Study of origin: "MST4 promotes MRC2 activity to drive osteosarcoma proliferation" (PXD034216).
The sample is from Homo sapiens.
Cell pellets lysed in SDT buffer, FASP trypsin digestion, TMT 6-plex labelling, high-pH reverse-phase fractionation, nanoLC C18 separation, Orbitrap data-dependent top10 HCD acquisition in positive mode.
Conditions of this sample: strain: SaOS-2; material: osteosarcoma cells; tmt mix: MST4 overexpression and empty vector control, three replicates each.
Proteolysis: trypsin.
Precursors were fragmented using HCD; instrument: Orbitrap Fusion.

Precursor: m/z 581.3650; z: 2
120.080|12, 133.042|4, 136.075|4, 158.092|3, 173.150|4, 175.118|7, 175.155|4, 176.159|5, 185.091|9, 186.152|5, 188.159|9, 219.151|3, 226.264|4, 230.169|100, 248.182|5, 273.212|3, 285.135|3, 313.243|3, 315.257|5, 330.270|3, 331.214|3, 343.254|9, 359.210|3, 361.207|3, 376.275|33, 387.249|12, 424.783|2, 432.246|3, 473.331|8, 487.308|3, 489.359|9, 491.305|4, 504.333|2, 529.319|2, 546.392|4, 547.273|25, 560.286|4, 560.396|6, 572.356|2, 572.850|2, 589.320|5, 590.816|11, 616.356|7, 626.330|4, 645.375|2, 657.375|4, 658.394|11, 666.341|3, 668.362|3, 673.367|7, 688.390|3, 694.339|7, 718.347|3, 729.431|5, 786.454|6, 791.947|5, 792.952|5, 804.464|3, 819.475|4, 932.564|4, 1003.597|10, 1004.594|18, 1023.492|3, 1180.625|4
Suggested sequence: (tmt)-IASDGLK(tmt)
ID confidence: 0.95
Other possibilities: none
Precursor error: -1.4 ppm
Intensity explained: 42%
Cleavages seen: 4 of 6
Protein's organism: Homo sapiens
What each peak is: 230.169 (intact tag); 315.257 (a1); 343.254 (b1); 376.275 (y1); 473.331 (a3); 489.359 (y2); 572.356 (p-18^2+); 572.850 (p-17^2+); 616.356 (b4); 645.375 (a5); 673.367 (b5); 786.454 (b6); 819.475 (y6)